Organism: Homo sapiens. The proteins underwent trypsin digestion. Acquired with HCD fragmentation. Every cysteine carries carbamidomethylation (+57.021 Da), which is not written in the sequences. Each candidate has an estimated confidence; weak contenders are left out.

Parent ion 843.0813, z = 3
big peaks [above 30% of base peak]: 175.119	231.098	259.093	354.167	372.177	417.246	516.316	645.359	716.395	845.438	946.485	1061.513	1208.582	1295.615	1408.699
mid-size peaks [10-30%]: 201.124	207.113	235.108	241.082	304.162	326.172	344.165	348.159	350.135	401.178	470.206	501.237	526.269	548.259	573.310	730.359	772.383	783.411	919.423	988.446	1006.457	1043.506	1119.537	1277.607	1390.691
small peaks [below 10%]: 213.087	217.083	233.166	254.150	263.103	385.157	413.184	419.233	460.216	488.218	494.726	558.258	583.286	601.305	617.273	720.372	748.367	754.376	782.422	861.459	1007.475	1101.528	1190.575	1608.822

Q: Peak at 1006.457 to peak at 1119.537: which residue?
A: Difference 113.080, in line with leucine or isoleucine (L/I) (residue mass 113.084).

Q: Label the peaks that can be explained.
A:
175.12	y1 +R
304.16	y2 +E
417.25	y3 +L
516.32	y4 +V
645.36	y5 +E
716.40	y6 +A
845.44	y7 +E
946.49	y8 +T
1061.51	y9 +D
1208.58	y10 +F
1295.62	y11 +S
1408.70	y12 +L
1608.82	y14 +SI
259.09	b2 +EE
372.18	b3 +I
772.38	b7
919.42	b8 +M[+15.9949]
1006.46	b9 +S
1119.54	b10 +I
1043.51	y9-H2O
1190.58	y10-H2O
1277.61	y11-H2O
1390.69	y12-H2O
241.08	b2-H2O
354.17	b3-H2O
501.24	b4-H2O
558.26	b5-H2O
754.38	b7-H2O
988.45	b9-H2O
1101.53	b10-H2O
231.10	a2
201.12	int SI
207.11	int SF-CO
217.08	int DT
235.11	int SF
254.15	int GPV
263.10	int FD
344.17	int PVM[+15.9949]
348.16	int M[+15.9949]SI
350.14	int SFD

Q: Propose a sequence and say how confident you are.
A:
1. EEIFGPVM[+15.9949]SILSFDTEAEVLER - firm, 99%

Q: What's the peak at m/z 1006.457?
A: m/z 1006.457 is assigned as b9, that is, the first 9 residues (EEIFGPVMS), charge 1+.

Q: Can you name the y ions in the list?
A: y1, y2, y3, y4, y5, y6, y7, y8, y9, y10, y11, y12 and y14.

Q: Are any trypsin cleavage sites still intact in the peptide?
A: None present.

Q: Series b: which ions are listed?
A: b2, b3, b7, b8, b9 and b10.